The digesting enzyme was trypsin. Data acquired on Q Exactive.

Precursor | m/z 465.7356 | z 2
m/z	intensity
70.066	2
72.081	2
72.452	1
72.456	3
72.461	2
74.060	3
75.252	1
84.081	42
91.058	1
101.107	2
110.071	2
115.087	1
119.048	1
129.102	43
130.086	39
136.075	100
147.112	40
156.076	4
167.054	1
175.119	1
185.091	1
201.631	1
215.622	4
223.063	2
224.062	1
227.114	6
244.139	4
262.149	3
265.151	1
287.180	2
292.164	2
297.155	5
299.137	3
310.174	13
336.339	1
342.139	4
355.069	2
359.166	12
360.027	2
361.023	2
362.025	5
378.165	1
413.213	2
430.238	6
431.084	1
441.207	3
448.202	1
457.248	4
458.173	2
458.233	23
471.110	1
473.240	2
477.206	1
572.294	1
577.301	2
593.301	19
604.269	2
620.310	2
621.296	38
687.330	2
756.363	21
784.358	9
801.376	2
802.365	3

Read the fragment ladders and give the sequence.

Precursor neutral mass is 929.457 Da (m/z 465.7356, charge state 2+).

y series, read from the C-terminus, beginning at water plus a proton (19.018):
y1 147.112: +128.094 = K
y2 310.174: +163.062 = Y
y3 473.240: +163.066 = Y
y5 687.330: +214.090 = a gap that fits D + V (order open)
Subtracting the last y ion from MH+: 243.13 = a gap that fits D + K, or R + S (order open)

b ladder (N-terminus first), start = proton (1.007):
b2 244.139: +243.132 = a gap that fits D + K, or R + S (order open)
b3 359.166: +115.027 = D
b4 458.233: +99.067 = V
b5 621.296: +163.063 = Y
b6 784.358: +163.062 = Y
Spacing between the final b ion and MH+ minus water: 128.10 = K

What the steps support is <gap 243.132>DVYYK; they leave the rest open.

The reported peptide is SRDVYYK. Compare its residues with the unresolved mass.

243.132 Da is SR, whose residues add up to 243.133.
Calculated mass 929.461 Da; observed 929.457 Da.

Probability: 0.99
Interpreted peaks:
immonium V 72.081
immonium K-NH3 84.081
immonium K 101.107
y1-H2O 129.102
y1-NH3 130.086
immonium Y 136.075
y1 147.112
b2-NH3 227.114
b2 244.139
y2-H2O 292.164
y2 310.174
b3-NH3 342.139
b3 359.166
internal DVY 378.165
y6-H2O^2 413.213
a4 430.238
b4-NH3 441.207
b4 458.233
y3 473.240
a5 593.301
b5-NH3 604.269
b5 621.296
y5 687.330
a6 756.363
b6 784.358